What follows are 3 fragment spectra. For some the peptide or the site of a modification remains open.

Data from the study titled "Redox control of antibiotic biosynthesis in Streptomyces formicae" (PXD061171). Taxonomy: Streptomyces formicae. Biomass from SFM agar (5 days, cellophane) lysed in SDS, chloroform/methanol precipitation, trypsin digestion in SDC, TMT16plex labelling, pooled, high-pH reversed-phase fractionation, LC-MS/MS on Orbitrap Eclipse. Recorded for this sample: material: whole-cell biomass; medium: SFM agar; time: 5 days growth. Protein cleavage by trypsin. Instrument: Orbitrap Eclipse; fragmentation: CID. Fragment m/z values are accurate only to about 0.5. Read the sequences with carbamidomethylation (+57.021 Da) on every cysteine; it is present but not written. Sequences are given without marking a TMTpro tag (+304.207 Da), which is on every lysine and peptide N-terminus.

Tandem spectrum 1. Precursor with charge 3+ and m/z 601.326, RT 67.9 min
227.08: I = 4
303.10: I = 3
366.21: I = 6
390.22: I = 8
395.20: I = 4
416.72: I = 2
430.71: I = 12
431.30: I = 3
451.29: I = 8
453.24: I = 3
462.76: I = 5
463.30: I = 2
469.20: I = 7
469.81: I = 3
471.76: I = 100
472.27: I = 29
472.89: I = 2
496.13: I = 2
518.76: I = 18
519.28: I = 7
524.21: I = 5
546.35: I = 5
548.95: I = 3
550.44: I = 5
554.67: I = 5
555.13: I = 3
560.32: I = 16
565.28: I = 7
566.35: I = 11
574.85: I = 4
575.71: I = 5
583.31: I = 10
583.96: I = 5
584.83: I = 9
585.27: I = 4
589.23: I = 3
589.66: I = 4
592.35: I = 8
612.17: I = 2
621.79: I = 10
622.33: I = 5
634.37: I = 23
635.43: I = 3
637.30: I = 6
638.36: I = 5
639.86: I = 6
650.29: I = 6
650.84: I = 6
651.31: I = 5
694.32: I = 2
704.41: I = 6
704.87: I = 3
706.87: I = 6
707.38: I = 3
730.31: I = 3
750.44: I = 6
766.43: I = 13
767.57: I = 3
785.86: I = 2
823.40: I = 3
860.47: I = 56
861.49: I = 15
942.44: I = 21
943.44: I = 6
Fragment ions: y(2) +QR at 303.10; y(3) +S at 390.22; y(5) +GL at 560.32; y(9) at 942.44; y(9)^2 at 471.76; y(11)^2 +PE at 584.83; b(2) +LT at 519.28; b(3) +D at 634.37; b(5) +PE at 860.47; b(5)^2 at 430.71; b(8)^2 +PDG at 565.28; b(9)^2 +L at 621.79; b(10)^2 +G at 650.29; b(11)^2 +L at 706.87; b(12)^2 +S at 750.44; b(3) iso1 at 635.43; b(5) iso1 at 861.49; y(9) iso1 at 943.44
Putative peptide: LTDPEPDGLGLSQR
Match confidence: 0.65
Could also be: LTDPEPDGLGISQR (0.30)

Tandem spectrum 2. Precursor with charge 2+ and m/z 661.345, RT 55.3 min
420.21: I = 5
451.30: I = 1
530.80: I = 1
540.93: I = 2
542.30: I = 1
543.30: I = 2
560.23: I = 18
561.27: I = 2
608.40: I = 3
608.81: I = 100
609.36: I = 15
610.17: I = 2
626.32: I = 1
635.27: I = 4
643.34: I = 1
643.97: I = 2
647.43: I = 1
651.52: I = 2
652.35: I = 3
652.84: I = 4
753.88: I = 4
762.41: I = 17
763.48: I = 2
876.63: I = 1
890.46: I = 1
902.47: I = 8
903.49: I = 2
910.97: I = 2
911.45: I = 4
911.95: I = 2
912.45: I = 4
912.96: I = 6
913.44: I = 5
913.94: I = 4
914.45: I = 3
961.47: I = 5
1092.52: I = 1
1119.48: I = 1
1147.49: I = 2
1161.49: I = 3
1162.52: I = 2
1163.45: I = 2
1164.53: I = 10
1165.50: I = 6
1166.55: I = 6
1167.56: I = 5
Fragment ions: y(4) at 560.23; y(7) +IND at 902.47; b(1) +D at 420.21; b(4) +IND at 762.41; b(5) +Q at 890.46; b(6) +A at 961.47; b(7) +W at 1147.49; p-18^2 at 652.35; y(4) iso1 at 561.27; b(4) iso1 at 763.48; y(7) iso1 at 903.49
Putative peptide: DINDQAWR
Match confidence: 0.99
Modifications: only the fixed ones
Theoretical neutral mass: 1320.6747 Da
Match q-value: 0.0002
Protein: Probable dual-specificity RNA methyltransferase RlmN (rlmN, A0A291QH92)

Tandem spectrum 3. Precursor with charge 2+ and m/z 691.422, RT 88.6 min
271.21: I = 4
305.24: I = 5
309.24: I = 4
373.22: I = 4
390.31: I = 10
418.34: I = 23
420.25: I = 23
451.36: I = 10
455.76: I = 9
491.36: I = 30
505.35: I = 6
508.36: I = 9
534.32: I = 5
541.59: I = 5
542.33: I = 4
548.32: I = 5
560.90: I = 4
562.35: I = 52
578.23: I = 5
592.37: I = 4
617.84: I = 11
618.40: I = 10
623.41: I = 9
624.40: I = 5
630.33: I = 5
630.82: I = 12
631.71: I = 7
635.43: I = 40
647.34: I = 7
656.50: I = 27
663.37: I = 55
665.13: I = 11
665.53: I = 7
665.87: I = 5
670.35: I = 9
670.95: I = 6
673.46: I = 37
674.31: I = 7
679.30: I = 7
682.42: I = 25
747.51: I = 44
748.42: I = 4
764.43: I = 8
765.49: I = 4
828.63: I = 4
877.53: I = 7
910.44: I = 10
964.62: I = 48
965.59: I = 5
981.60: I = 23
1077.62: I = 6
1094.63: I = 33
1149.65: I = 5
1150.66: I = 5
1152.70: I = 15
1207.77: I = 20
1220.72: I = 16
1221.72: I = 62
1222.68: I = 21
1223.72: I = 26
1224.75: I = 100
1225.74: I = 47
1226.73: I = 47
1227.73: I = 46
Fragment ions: y(5) at 635.43; y(6) +E at 764.43; y(7) +I at 877.53; y(8) +S at 964.62; b(1) +L at 418.34; b(2) +S at 505.35; b(4) +IE at 747.51; b(5) +Y at 910.44; b(6) +A at 981.60; b(7) +L at 1094.63; b(8) +I at 1207.77; y(2)-17 at 271.21; b(7)-17 at 1077.62; a(1) at 390.31; b(3) or y(5)-17 at 618.40; p-18^2 at 682.42; b(4) iso1 at 748.42; y(6) iso1 at 765.49; y(8) iso1 at 965.59
Putative peptide: LSIEYALIR
Match confidence: 0.65
Could also be: ISIEYALIR (0.30)